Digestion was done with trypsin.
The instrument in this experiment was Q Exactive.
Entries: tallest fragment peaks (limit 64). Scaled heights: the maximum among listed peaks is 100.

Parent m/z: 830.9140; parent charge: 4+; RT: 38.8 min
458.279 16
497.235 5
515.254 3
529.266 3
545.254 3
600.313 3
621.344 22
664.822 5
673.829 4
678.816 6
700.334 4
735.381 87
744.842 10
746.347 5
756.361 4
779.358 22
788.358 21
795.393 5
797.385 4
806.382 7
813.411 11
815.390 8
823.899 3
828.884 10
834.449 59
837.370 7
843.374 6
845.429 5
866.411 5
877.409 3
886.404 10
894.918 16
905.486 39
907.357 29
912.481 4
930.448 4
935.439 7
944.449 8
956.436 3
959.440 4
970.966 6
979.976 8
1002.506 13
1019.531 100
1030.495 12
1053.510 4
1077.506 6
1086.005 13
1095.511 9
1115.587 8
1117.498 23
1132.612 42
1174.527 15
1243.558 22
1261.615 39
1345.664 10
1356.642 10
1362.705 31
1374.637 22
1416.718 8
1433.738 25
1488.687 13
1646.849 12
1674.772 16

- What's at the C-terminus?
  That is arginine (R).

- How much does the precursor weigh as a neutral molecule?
  Neutral mass: 3319.627 Da; formula: (m/z − 1.00728) × 4.

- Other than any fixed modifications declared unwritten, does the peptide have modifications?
  Yes, it carries oxidation on M5.

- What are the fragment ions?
  y4 458.279
y5 621.344
y6 735.381
y7 834.449
y8 905.486
y9 1019.531
y10 1132.612
y12 1362.705
y13 1433.738
y16 1646.849
b8 907.357
b10 1117.498
b11 1174.527
b13 1374.637
b14 1488.687
b14++ 744.842
b15++ 788.358
b16 1674.772
b17++ 866.411
b18++ 894.918
b19++ 944.449
b20++ 979.976
b21++ 1030.495
y9-NH3 1002.506
y10-NH3 1115.587
y12-NH3 1345.664
y13-NH3 1416.718
b10-CH4SO 1053.510
b12-H2O 1243.558
b13-H2O 1356.642
b13-H2O++ 678.816
b15-H2O++ 779.358
b16-H2O++ 828.884
b18-NH3++ 886.404
b19-H2O++ 935.439
b20-H2O++ 970.966
b22-H2O++ 1086.005

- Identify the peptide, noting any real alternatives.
  SAEYM[+15.9949]THAPLGSLNSVGGVATEINAVNYVSPR
Estimated probability: 0.99

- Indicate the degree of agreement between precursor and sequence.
  The m/z calculates to 830.9109, so the error is +3.8 ppm.